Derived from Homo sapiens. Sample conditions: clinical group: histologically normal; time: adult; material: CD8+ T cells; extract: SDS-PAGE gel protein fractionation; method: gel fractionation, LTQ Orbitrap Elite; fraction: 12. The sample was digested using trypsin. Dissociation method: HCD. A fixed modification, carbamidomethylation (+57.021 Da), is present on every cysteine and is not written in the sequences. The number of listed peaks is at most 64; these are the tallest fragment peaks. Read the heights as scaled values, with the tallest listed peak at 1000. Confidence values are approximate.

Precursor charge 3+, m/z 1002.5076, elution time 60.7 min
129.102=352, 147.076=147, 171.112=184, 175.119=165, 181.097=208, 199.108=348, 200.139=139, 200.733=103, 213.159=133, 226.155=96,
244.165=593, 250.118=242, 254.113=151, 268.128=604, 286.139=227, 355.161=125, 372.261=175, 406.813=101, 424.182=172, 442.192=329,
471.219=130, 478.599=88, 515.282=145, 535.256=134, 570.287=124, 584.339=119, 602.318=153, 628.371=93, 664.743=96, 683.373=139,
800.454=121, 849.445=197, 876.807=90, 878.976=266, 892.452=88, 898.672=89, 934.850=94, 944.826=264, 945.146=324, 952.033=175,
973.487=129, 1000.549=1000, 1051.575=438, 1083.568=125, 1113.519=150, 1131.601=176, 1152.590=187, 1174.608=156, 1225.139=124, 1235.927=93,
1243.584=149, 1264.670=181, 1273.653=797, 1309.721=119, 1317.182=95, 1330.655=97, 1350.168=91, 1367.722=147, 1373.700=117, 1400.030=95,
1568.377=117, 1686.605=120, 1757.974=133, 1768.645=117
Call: SSPTSPTSCTPPPRPPVLEEWTSAAKPK (confidence 0.90)
Modifications: only the fixed ones
Formula: C132H209N35O43S
Calculated mass: 3004.4964 Da
Mass error: +1.5 ppm
Bond coverage: 9 of 27
From protein: RAS guanyl-releasing protein 2 (RASGRP2, Q7LDG7)
Location: 390-417
Precursor neutral mass: 3004.501 Da
Peaks accounted for:
244.165	y2
372.261	y3
952.033	y17++
1000.549	y18++
1174.608	y21++
1225.139	y22++
1273.653	y23++
1317.182	y24++
1367.722	y25++
129.102	y1-H2O
226.155	y2-H2O
584.339	y6-NH3
1264.670	y23-H2O++
254.113	b3-H2O
355.161	b4-H2O
442.192	b5-H2O
147.076	a2
268.128	int(SPT-H2O)
286.139	int(SPT)